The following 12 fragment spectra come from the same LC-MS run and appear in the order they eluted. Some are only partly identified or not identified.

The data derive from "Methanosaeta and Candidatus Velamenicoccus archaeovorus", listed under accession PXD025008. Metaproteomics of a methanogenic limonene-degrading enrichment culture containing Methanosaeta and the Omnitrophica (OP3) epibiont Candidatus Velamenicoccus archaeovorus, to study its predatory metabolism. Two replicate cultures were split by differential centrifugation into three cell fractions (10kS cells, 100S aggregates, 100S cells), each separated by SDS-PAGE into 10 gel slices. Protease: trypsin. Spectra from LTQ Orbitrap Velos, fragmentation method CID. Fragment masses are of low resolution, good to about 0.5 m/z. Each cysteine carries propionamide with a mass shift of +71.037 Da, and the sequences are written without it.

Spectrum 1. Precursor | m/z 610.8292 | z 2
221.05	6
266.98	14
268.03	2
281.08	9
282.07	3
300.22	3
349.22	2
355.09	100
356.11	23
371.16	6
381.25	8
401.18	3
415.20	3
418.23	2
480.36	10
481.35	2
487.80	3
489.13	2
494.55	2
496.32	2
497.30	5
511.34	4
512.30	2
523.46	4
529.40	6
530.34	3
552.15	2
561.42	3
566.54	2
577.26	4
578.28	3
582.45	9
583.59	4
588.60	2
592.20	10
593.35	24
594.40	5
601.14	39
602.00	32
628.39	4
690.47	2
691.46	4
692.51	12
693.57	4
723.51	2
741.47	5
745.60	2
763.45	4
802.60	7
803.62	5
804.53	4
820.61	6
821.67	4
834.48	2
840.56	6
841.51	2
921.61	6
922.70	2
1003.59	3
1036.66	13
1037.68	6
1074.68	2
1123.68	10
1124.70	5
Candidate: PSDTQVIVYAK [confident, 99%]
Annotation:
mz,ion
381.25,y3
480.36,y4
593.35,y5
692.51,y6
820.61,y7
921.61,y8
1036.66,y9
1123.68,y10
300.22,b3
401.18,b4
529.40,b5
628.39,b6
741.47,b7
840.56,b8
1003.59,b9
1074.68,b10
802.60,y7-H2O
511.34,b5-H2O
723.51,b7-H2O
481.35,y4 iso1
530.34,b5 iso1
594.40,y5 iso1
693.57,y6 iso1
841.51,b8 iso1
922.70,y8 iso1
1037.68,y9 iso1
1124.70,y10 iso1

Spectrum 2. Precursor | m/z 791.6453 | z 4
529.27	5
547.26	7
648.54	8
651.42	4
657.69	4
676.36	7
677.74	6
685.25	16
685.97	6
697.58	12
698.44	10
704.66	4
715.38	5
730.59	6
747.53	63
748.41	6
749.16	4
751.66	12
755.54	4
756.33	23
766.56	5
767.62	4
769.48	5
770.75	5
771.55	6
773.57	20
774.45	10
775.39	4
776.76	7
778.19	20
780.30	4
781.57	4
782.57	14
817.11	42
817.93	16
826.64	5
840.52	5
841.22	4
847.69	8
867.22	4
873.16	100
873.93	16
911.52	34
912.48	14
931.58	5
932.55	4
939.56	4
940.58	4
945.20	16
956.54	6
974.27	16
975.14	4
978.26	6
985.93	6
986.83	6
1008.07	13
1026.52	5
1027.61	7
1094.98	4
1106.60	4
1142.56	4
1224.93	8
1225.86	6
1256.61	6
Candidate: AATSTDPAPYSMM[+15.9949]ETVVVLKPQNEWRPK as its M+1 isotope [tentative, 55%]; AATSTDPAPYSM[+15.9949]METVVVLKPQNEWRPK as its M+1 isotope [doubtful, 30%]; AATSTDPAPYSMM[+15.9949]ETVVVLKPQN[+0.9840]EWRPK [doubtful, 10%]
Annotation (top candidate):
mz,ion
648.54,y10++
747.53,y12++
847.69,y14++
817.11,y20+++
873.16,y22+++
911.52,y23+++
945.20,y24+++
547.26,b6
529.27,b6-H2O
1224.93,y20++ or b23++

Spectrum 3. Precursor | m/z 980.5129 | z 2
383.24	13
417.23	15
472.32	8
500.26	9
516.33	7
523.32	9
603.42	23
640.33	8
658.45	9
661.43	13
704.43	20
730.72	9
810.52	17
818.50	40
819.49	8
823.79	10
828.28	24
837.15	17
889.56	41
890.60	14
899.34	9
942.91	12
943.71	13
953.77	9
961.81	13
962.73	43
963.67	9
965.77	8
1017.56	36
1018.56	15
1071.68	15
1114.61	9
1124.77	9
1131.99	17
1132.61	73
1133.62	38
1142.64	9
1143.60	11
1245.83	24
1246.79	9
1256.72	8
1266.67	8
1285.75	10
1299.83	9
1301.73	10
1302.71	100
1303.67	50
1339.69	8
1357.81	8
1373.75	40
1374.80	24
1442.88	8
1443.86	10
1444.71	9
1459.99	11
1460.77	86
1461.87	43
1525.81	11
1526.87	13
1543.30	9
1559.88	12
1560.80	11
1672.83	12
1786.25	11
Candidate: WTLVSAGLN[+0.9840]QANTSVEIR [fairly confident, 90%]; WTLVSAGLNQ[+0.9840]ANTSVEIR [doubtful, 5%]
The peaks do not settle the modification site.
Annotation (top candidate):
mz,ion
417.23,y3
516.33,y4
603.42,y5
704.43,y6
818.50,y7
889.56,y8
1017.56,y9
1132.61,y10
1245.83,y11
1302.71,y12
1373.75,y13
1460.77,y14
1559.88,y15
837.15,y16++
500.26,b4
658.45,b6
1071.68,b10
1142.64,b11
1256.72,b12
1357.81,b13
1672.83,b16
383.24,b3-H2O
640.33,b6-H2O
810.52,b8-H2O
1339.69,b13-H2O
1525.81,b15-H2O
1526.87,b15-NH3
472.32,a4
1114.61,y10-H2O or a11
819.49,y7 iso1
890.60,y8 iso1
1018.56,y9 iso1
1133.62,y10 iso1
1246.79,y11 iso1
1303.67,y12 iso1
1374.80,y13 iso1
1461.87,y14 iso1
1560.80,y15 iso1

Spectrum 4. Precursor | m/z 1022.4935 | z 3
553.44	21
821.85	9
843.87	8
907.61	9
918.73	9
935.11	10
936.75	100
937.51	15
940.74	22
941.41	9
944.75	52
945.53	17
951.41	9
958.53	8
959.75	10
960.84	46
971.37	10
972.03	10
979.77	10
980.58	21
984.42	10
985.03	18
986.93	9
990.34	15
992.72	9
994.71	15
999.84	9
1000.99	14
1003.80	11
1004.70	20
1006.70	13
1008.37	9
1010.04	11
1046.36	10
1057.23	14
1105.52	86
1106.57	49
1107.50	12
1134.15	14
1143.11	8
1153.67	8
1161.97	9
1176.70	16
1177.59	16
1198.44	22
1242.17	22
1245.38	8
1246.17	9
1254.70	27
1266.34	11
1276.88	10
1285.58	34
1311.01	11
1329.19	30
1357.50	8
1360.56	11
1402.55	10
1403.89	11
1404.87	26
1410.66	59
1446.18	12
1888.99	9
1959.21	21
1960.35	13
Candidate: LDTLNPENTVLEEAYNAAPGTM[+15.9949]SQEALR as its M+2 isotope [tentative, 60%]
Annotation:
mz,ion
951.41,y8
1008.37,y9
1105.52,y10
553.44,y10++
1176.70,y11
984.42,y18++
944.75,b17++
1959.21,b18
1057.23,b20++
918.73,y17-H2O++
1245.38,y23-H2O++
1106.57,y10 iso1
1960.35,b18 iso1

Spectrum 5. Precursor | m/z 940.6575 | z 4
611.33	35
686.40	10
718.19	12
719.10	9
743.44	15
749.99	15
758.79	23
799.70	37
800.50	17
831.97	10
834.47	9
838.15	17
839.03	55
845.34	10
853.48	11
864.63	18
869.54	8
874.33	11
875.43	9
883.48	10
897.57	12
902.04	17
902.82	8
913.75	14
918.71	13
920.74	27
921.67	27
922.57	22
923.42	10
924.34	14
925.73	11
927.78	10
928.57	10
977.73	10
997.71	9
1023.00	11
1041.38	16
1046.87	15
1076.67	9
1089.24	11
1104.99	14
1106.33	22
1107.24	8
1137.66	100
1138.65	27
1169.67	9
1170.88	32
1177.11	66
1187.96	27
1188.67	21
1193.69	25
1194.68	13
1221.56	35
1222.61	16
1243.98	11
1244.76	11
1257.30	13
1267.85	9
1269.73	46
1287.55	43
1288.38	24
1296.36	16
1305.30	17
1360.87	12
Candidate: LVDTCAAEFEAYTPYYYSTYEMEDESRPDTK as its M+1 isotope [fairly confident, 90%]
Annotation:
mz,ion
1076.67,y9
1089.24,y17++
1137.66,y18++
1187.96,y19++
1269.73,y20++
1305.30,y21++
874.33,b8
1221.56,b11
611.33,b11++
1222.61,b11 iso1

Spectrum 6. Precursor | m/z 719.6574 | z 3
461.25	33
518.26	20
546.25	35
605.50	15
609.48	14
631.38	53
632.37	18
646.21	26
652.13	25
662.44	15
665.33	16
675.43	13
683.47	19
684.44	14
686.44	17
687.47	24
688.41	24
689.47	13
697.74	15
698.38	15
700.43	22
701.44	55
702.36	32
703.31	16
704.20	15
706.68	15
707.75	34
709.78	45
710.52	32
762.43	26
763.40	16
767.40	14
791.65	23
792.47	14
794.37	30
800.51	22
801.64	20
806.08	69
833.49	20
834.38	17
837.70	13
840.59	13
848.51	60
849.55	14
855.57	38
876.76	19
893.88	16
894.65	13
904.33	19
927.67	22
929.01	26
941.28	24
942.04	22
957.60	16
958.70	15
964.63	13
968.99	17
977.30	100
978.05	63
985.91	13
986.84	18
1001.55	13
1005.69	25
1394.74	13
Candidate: LWASVYEDDDEAMGIWQK as its M+1 isotope [confident, 99%]
Annotation:
mz,ion
461.25,y3
631.38,y5
762.43,y6
833.49,y7
800.51,y13++
893.88,y15++
929.01,y16++
964.63,b8
662.44,b11++
1394.74,b12
697.74,b12++
848.51,b15++
941.28,b16++
1005.69,b17++
632.37,y5 iso1

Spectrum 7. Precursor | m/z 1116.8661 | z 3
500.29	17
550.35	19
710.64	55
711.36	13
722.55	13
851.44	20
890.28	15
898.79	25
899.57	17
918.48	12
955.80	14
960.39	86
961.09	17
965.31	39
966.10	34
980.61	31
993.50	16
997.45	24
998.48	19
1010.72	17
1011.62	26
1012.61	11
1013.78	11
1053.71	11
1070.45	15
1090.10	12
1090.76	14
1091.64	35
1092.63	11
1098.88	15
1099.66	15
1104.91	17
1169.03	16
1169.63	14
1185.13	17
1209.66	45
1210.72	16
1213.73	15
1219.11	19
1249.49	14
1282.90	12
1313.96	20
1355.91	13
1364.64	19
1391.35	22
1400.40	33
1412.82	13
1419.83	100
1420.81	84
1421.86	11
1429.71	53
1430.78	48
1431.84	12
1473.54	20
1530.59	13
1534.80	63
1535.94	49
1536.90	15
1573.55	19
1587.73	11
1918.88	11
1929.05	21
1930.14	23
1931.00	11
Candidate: unassigned

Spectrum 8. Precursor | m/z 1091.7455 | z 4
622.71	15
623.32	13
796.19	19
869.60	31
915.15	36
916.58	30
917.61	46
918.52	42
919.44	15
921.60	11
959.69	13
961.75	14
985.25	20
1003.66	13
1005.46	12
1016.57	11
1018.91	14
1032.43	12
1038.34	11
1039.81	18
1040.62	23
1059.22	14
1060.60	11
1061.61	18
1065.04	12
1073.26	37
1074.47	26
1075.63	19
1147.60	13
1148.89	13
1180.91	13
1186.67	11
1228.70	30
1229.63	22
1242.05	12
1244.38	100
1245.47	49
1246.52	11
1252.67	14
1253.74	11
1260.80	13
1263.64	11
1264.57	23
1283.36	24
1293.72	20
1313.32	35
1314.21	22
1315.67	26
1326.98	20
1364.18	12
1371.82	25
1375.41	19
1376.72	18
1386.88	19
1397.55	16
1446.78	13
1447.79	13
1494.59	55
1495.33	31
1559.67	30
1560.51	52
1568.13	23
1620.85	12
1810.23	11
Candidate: YSISTNRWDEPIQFPASNSYGSQICAMPSGEEIFYM[+15.9949]R as its M+2 isotope [leaning, 70%]; YSISTN[+0.9840]RWDEPIQFPASNSYGSQICAMPSGEEIFYM[+15.9949]R as its M+1 isotope [doubtful, 10%]; YSISTNRWDEPIQFPASN[+0.9840]SYGSQICAMPSGEEIFYM[+15.9949]R as its M+1 isotope [doubtful, 5%]
The extra dalton could be deamidation or an isotope peak.
Annotation (top candidate):
mz,ion
1060.60,y8
1147.60,y9
1244.38,y10
1375.41,y11
1446.78,y12
1228.70,y21++
1264.57,y22++
1313.32,y23++
1386.88,y24++
1252.67,b10
796.19,b13++
869.60,b14++
1371.82,b24++
1494.59,b26++
1559.67,b27++
1242.05,b22-H2O++
1003.66,y17++ or y7
1245.47,y10 iso1
1253.74,b10 iso1
1447.79,y12 iso1

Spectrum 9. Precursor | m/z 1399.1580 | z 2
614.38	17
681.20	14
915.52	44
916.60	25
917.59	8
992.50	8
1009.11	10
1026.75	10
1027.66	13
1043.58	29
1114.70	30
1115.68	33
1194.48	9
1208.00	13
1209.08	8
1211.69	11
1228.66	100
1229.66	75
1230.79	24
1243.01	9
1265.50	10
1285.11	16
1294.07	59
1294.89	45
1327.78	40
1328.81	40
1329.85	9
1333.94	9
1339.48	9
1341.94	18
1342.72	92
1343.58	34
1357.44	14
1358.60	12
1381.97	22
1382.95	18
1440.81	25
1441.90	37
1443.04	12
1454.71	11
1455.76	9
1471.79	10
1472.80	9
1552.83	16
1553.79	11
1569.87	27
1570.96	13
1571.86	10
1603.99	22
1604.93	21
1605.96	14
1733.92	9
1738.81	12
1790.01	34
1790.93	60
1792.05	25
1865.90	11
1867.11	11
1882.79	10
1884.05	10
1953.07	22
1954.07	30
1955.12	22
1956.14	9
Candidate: NPGN[+0.9840]GDAAFYGEYLVNAQGEDVVAGIR [fairly confident, 90%]
Annotation:
mz,ion
614.38,y6
915.52,y9
1043.58,y10
1114.70,y11
1228.66,y12
1327.78,y13
1440.81,y14
1603.99,y15
1790.01,y17
1953.07,y18
1294.07,y25++
1194.48,b12
1569.87,b15
1882.79,b18
1211.69,y12-NH3
1552.83,b15-NH3
1865.90,b18-NH3
916.60,y9 iso1
1229.66,y12 iso1
1328.81,y13 iso1
1553.79,b15-NH3 iso1
1570.96,b15 iso1
1604.93,y15 iso1
1954.07,y18 iso1

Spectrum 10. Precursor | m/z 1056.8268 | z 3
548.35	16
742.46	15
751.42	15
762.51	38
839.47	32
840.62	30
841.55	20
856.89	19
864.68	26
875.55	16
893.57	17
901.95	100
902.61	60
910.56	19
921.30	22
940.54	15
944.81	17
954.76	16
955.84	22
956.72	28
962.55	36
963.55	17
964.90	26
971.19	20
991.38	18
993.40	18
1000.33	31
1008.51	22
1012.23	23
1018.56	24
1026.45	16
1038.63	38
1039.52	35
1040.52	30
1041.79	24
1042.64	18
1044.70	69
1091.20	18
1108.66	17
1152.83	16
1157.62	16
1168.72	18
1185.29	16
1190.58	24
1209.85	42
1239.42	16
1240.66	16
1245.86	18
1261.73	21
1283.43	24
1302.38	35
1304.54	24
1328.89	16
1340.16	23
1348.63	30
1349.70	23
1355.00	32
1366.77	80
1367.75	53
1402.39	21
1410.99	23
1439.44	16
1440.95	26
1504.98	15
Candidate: M[+15.9949]EDVIFN[+0.9840]GTENVPAQNMAEVSLTISNEAK [leaning, 80%]; M[+15.9949]EDVIFNGTEN[+0.9840]VPAQNMAEVSLTISNEAK [doubtful, 10%]
The peaks do not settle the modification site.
Annotation (top candidate):
mz,ion
548.35,y5
762.51,y7
875.55,y8
962.55,y9
1190.58,y11
1261.73,y12
901.95,y17++
1008.51,y19++
1209.85,y23++
1283.43,y24++
751.42,b6
1366.77,b12
954.76,b17++
1355.00,b25++
1348.63,b12-H2O
1245.86,b23-H2O++
1302.38,b24-H2O++
963.55,y9 iso1
1349.70,b12-H2O iso1
1367.75,b12 iso1

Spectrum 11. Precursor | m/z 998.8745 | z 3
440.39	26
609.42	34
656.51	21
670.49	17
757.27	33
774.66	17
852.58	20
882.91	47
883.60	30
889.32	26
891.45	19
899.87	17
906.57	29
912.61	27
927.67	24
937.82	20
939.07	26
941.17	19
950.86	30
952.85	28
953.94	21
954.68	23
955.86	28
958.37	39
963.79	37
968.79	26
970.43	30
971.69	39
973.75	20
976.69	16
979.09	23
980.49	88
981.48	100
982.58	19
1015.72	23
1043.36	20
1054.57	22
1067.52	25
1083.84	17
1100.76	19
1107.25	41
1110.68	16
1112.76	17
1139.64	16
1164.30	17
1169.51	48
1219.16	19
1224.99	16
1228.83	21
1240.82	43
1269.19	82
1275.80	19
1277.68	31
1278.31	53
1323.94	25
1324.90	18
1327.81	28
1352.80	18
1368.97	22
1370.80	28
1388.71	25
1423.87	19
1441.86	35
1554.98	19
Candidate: LVVVVSALGDTTDELIELAGQITSEPPAR as its M+1 isotope [tentative, 55%]
Annotation:
mz,ion
440.39,y4
656.51,y6
1107.25,y21++
1054.57,b11
1169.51,b23++
1277.68,b25++
757.27,y7 or b15++
970.43,y18++ or b19++

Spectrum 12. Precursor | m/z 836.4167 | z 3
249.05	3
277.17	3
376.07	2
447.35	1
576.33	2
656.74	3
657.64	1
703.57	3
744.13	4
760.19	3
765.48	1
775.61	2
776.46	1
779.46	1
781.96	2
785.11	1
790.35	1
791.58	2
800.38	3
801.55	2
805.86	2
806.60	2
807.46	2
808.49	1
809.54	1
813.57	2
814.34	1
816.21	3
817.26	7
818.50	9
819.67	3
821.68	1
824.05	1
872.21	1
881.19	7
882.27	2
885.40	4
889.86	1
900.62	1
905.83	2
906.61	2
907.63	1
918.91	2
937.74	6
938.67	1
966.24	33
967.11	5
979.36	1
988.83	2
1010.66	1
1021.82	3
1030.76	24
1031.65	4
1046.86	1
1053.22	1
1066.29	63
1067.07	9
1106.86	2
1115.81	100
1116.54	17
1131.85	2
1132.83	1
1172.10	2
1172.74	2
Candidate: YLVAEGLELIYDAEHFFDAYK as its M+1 isotope [fairly confident, 90%]
Annotation:
mz,ion
703.57,y11++
760.19,y12++
881.19,y14++
937.74,y15++
966.24,y16++
1030.76,y17++
1066.29,y18++
1115.81,y19++
744.13,y19+++
277.17,b2
376.07,b3